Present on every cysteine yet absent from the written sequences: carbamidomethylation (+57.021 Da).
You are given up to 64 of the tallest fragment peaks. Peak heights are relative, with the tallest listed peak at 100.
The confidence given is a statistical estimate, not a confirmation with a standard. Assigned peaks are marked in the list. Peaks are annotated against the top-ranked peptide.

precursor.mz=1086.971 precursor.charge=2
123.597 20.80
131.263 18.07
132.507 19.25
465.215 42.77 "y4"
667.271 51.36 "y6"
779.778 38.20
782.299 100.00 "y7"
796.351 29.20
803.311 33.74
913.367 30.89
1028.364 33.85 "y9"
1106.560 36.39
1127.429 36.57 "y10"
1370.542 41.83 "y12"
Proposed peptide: LLQGYVENEVDMN[Deamidated]SDGTCK
ID confidence: very likely, 90%
Monoisotopic mass: 2171.9351 Da | Share of listed intensity explained: 57% | Bonds covered: 6 of 18 | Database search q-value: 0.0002 | Precursor neutral mass: 2171.927 Da | Order not shown by the fragments: L1-E7, N8-E9, D11-M12, S14-D15, G16-K19

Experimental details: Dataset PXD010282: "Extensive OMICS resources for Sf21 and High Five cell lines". The study's record names Spodoptera frugiperda and Trichoplusia ni. Sample conditions: strain: High Five; material: cells; extract: tryptic peptides, high pH reversed-phase prefractionated; method: MaxQuant Andromeda peak list, HCD FTMS. The peptides come from proteins digested with trypsin. Peaks come from MaxQuant's processed lists, in which most multiply charged fragments are given as 1+.